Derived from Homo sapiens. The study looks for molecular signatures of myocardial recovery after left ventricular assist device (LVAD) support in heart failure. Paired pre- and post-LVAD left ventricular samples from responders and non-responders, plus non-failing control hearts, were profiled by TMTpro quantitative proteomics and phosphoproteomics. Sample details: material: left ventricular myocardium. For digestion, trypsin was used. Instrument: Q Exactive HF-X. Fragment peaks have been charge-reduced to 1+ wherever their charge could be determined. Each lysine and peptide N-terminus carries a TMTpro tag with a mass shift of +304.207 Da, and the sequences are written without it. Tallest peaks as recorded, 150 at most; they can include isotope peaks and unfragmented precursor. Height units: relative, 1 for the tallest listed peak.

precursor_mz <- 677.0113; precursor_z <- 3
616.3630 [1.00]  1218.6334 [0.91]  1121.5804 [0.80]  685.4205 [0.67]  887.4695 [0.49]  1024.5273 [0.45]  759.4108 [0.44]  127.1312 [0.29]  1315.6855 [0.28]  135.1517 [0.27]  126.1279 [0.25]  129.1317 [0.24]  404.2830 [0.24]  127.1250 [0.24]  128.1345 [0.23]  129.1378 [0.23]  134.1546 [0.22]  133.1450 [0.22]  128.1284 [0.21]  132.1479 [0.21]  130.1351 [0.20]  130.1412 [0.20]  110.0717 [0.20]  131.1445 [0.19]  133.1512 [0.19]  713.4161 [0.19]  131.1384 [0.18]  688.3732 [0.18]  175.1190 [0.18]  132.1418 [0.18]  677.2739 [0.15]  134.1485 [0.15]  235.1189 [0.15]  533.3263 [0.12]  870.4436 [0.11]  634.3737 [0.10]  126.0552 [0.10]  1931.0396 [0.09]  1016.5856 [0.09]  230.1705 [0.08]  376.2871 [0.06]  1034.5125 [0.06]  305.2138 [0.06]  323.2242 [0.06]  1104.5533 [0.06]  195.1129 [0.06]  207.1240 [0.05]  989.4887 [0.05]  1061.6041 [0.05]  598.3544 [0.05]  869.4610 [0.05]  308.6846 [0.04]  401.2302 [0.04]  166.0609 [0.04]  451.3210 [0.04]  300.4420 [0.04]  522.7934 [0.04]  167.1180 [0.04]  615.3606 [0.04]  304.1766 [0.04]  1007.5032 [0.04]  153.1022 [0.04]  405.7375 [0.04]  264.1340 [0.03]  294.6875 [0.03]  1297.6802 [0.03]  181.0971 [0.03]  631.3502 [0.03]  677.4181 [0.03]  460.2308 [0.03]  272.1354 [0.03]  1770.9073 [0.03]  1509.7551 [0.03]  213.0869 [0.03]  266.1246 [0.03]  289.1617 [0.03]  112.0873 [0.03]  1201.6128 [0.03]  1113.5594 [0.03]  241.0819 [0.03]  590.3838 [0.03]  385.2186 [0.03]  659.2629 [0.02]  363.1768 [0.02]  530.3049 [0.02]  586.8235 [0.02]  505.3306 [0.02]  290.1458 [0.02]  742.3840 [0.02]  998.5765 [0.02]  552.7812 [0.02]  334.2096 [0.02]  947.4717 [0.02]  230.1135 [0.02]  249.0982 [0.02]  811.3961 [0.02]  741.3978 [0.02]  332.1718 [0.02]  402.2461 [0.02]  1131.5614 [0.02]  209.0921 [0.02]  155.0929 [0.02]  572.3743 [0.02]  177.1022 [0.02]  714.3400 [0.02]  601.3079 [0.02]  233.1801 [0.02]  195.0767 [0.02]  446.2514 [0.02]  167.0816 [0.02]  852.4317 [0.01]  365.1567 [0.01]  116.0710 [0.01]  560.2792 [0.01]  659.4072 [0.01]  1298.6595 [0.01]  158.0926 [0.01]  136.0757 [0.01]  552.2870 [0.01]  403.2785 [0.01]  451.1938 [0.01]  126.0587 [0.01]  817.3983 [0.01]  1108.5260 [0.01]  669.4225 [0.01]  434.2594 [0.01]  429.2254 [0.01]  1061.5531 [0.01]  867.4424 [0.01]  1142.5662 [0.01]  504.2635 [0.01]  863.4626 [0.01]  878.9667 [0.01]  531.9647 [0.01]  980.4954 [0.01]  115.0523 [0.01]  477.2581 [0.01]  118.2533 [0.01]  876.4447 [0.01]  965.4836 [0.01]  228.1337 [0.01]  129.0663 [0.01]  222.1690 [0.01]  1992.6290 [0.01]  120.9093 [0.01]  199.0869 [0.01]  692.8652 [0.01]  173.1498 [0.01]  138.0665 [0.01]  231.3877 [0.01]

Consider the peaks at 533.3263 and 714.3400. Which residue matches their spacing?
Observed difference: 181.0137. Matching residue: threonine (T) with phosphorylation. Residue mass: 181.0140.

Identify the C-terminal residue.
Arginine, symbol R.

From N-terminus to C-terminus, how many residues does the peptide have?
15 residues.

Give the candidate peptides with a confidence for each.
1. VET[+79.9663]PPPHQAGTQLNR: 0.99

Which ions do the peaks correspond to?
175.1190: y1
289.1617: y2
402.2461: y3
530.3049: y4
631.3502: y5
688.3732: y6
759.4108: y7
887.4695: y8
1024.5273: y9
1121.5804: y10
1218.6334: y11
1315.6855: y12
404.2830: b1
533.3263: b2
714.3400: b3
811.3961: b4
1142.5662: b7
158.0926: y1-NH3
272.1354: y2-NH3
385.2186: y3-NH3
741.3978: y7-H2O
742.3840: y7-NH3
869.4610: y8-H2O
870.4436: y8-NH3
1007.5032: y9-NH3
1104.5533: y10-NH3
552.2870: y10-H2O++
552.7812: y10-NH3++
1201.6128: y11-NH3
601.3079: y11-NH3++
1297.6802: y12-H2O
1298.6595: y12-NH3
616.3630: b3-H3PO4
713.4161: b4-H3PO4
522.7934: b7-H3PO4++
586.8235: b8-H3PO4++
878.9667: b14-H3PO4++
376.2871: a1
505.3306: a2
129.0663: int. AG
167.1180: int. PP-CO
195.1129: int. PP
207.1240: int. PH-CO
228.1337: int. LN
230.1135: int. TQ
235.1189: int. PH
266.1246: int. HQ
332.1718: int. PPH
363.1768: int. PHQ
429.2254: int. PPPH
460.2308: int. PPHQ
110.0717: imm(H)
112.0873: imm(R-NH3)
305.2138: tag ion
126.1279: reporter
127.1250: reporter
127.1312: reporter
128.1284: reporter
128.1345: reporter
129.1317: reporter
129.1378: reporter
130.1351: reporter
130.1412: reporter
131.1384: reporter
131.1445: reporter
132.1418: reporter
132.1479: reporter
133.1450: reporter
133.1512: reporter
134.1485: reporter
134.1546: reporter
135.1517: reporter

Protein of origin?
Trinucleotide repeat-containing gene 6C protein (TNRC6C, Q9HCJ0), residues 985 to 999.

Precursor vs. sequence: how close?
With a calculated m/z of 677.0111, the error comes to +0.3 ppm.

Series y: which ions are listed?
y1, y2, y3, y4, y5, y6, y7, y8, y9, y10, y11 and y12.

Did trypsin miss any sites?
No site was missed.